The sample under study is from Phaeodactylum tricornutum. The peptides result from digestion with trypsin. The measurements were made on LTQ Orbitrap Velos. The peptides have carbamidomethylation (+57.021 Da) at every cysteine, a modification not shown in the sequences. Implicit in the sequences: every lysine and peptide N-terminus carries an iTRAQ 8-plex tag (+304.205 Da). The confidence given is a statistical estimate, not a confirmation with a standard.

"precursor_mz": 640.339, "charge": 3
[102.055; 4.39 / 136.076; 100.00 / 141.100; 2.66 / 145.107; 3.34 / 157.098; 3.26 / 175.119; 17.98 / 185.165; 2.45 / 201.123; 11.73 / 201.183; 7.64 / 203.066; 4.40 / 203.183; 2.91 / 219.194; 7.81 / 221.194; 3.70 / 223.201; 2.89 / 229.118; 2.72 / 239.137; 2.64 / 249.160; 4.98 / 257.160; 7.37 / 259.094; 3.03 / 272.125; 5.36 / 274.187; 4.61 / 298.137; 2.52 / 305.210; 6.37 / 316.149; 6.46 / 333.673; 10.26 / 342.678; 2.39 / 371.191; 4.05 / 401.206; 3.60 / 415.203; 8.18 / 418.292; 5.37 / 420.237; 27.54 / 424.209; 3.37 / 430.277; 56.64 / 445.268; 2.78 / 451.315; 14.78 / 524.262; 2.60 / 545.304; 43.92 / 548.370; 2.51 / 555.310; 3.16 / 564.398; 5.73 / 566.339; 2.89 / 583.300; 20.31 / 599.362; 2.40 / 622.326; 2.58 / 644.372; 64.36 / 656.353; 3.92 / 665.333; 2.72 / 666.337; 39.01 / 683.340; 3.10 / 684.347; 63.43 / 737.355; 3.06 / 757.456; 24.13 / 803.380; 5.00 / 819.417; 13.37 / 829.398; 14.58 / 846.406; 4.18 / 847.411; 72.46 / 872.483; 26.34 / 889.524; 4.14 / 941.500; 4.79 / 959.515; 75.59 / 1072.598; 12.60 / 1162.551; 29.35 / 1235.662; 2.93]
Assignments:
y1 +R: 175.119
y2 +V: 274.187
y4 +GV: 430.277
y5 +D: 545.304
y6 +V: 644.372
y7 +I: 757.456
y8 +D: 872.483
y9 +S: 959.515
y10 +I: 1072.598
y11 +Y: 1235.662
b1 +D: 420.237
b2 +Y: 583.300
b3 +T: 684.347
b4 +Y: 847.411
b7 +ISD: 1162.551
y2-NH3: 257.160
y9-H2O: 941.500
b3-H2O: 666.337
b4-H2O: 829.398
a2: 555.310
a3: 656.353
a4: 819.417
GV internal: 157.098
IS internal: 201.123
SD internal: 203.066
DI internal: 229.118
VDG internal: 272.125
ISD-H2O internal: 298.137
ISD internal: 316.149
VDGV internal: 371.191
immonium Y: 136.076
tag ion: 305.210
Call: DYTYISDIVDGVVR (0.99)
Modified residues: only the fixed ones; Molecular formula: C79[13C]7H135N20[15N]O28; Calculated mass: 1917.9991 Da; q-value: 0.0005; Measured neutral mass: 1917.995 Da; Order not fixed by the main ion series: G11-V12